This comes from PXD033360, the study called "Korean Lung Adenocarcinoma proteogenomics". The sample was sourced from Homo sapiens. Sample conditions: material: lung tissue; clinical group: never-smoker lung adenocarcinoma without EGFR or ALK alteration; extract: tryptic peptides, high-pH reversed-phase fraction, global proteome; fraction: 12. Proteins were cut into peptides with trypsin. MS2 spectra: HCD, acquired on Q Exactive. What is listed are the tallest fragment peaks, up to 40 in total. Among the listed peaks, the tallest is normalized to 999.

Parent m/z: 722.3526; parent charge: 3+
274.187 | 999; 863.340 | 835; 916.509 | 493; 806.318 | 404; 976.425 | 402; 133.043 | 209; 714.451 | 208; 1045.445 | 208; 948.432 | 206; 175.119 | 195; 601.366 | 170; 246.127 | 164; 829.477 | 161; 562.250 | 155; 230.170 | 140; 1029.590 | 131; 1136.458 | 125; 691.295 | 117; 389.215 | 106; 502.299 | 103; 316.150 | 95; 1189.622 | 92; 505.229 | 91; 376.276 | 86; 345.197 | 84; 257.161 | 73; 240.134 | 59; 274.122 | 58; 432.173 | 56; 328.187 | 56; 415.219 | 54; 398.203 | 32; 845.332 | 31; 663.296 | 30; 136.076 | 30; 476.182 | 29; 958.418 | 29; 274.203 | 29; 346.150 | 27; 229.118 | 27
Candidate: (tmt)-DC(cam)GEDGLC(cam)ISDLVLDVR
Certainty: almost certain, 99%
Mass error: +0.8 ppm
Bonds covered: 16 of 16
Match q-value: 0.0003
Precursor neutral mass: 2164.036 Da
Order not shown by the fragments: none
Peak identities: 133.043 is immonium C(cam), 175.119 is y1, 229.118 is int DL, 230.170 is tag ion, 246.127 is int LC(cam)-CO, 257.161 is y2-NH3, 274.122 is int LC(cam), 274.187 is y2, 316.150 is int ISD, 328.187 is int DLV, 345.197 is b1, 389.215 is y3, 415.219 is int SDLV, 476.182 is int C(cam)ISD, 502.299 is y4, 505.229 is b2, 562.250 is b3, 601.366 is y5, 663.296 is a4, 691.295 is b4, 714.451 is y6, 806.318 is b5, 829.477 is y7, 845.332 is b6-H2O, 863.340 is b6, 916.509 is y8, 948.432 is a7, 958.418 is b7-H2O, 976.425 is b7, 1029.590 is y9, 1136.458 is b8, 1189.622 is y10